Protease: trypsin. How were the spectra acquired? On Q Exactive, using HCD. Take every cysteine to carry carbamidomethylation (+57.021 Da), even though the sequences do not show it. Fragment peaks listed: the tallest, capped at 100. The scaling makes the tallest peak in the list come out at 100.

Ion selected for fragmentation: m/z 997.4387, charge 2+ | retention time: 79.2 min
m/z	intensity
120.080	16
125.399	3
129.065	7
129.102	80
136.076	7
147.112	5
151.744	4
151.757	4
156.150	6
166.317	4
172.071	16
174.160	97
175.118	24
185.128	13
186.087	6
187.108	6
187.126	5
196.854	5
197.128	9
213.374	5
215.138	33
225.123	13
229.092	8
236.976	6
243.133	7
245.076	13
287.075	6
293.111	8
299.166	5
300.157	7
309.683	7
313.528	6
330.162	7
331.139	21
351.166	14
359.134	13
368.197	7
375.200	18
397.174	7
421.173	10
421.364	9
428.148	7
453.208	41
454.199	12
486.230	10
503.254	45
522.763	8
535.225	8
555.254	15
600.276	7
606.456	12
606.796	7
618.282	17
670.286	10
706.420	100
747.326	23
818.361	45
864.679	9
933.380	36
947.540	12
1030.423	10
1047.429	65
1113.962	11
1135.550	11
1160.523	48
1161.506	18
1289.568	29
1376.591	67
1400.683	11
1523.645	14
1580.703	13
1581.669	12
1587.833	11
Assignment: EIGNGFSELNDAEDQAQ[Deamidated]R, probability 0.95
Calculated monoisotopic mass: 1992.8661 Da; Mass error: -1.6 ppm; Intensity explained: 51%; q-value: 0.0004; Observed mass: 1992.863 Da
Annotated peaks: 1376.591 = b13, 1047.429 = y9, 1160.523 = y10, 503.254 = y4, 818.361 = y7, 453.208 = b5-18, 933.380 = y8, 215.138 = a2, 1289.568 = y11, 175.118 = y1, 747.326 = y6, 375.200 = y3, 618.282 = b6, 172.071 = int GN, 120.080 = immonium F, 1523.645 = y13, 1580.703 = y14, 225.123 = b2-18, 245.076 = int ED, 454.199 = b5-17, 1030.423 = y9-17, 486.230 = y4-17, 421.173 = int GFSE, 229.092 = int GNG, 600.276 = b6-18, 243.133 = b2, 330.162 = int SEL, 300.157 = b3, 397.174 = b4-17